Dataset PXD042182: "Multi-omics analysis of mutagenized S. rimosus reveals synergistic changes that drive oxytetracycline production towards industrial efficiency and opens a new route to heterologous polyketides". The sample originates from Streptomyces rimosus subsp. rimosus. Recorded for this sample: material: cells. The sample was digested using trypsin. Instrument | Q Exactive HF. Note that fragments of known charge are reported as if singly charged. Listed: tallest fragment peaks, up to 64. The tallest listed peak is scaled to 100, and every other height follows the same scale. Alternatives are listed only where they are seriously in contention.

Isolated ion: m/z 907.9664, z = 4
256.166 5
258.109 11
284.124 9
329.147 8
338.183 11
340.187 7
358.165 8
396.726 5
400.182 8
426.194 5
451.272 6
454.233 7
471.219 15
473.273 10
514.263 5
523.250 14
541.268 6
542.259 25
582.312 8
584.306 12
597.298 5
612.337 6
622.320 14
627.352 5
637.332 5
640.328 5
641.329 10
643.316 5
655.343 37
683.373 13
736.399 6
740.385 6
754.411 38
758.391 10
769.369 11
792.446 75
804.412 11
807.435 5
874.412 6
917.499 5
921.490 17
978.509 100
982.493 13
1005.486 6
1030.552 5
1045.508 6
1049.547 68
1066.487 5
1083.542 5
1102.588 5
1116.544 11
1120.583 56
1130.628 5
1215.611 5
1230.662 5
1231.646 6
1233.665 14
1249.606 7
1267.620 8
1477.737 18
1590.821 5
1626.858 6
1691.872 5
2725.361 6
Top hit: AGEAAAALVPIENSVEGGVTTTLDELAAGEPLMIYR [0.99]
Mods: none
Chemical formula: C158H258N40O55S
Theoretical neutral mass: 3627.8342 Da
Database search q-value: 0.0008
Source protein: Prephenate dehydratase (pheA, A0ABY3Z366)
Residues: 46-81
Measured neutral mass: 3627.836 Da
Residues whose order the peaks leave open: A1-E3, P10-T21, D24-E25, P31-L32, Y35-R36
Labelled peaks:
256.166 5 int AAL
258.109 11 b3
284.124 9 int GEP
329.147 8 b4
338.183 11 y2
340.187 7 int PIE
358.165 8 unassigned
396.726 5 y6++
400.182 8 b5
426.194 5 unassigned
451.272 6 y3
454.233 7 int PIEN
471.219 15 b6
473.273 10 unassigned
514.263 5 a7
523.250 14 unassigned
541.268 6 unassigned
542.259 25 b7
582.312 8 y4
584.306 12 unassigned
597.298 5 unassigned
612.337 6 unassigned
622.320 14 unassigned
627.352 5 unassigned
637.332 5 b8-H2O
640.328 5 int PIENSV
641.329 10 unassigned
643.316 5 unassigned
655.343 37 b8
683.373 13 unassigned
736.399 6 b9-H2O
740.385 6 unassigned
754.411 38 b9
758.391 10 unassigned
769.369 11 unassigned
792.446 75 y6
804.412 11 unassigned
807.435 5 unassigned
874.412 6 unassigned
917.499 5 unassigned
921.490 17 y7
978.509 100 y8
982.493 13 unassigned
1005.486 6 unassigned
1030.552 5 unassigned
1045.508 6 unassigned
1049.547 68 y9
1066.487 5 unassigned
1083.542 5 unassigned
1102.588 5 unassigned
1116.544 11 unassigned
1120.583 56 y10
1130.628 5 unassigned
1215.611 5 unassigned
1230.662 5 unassigned
1231.646 6 unassigned
1233.665 14 y11
1249.606 7 unassigned
1267.620 8 unassigned
1477.737 18 y13
1590.821 5 y14
1626.858 6 unassigned
1691.872 5 y15
2725.361 6 unassigned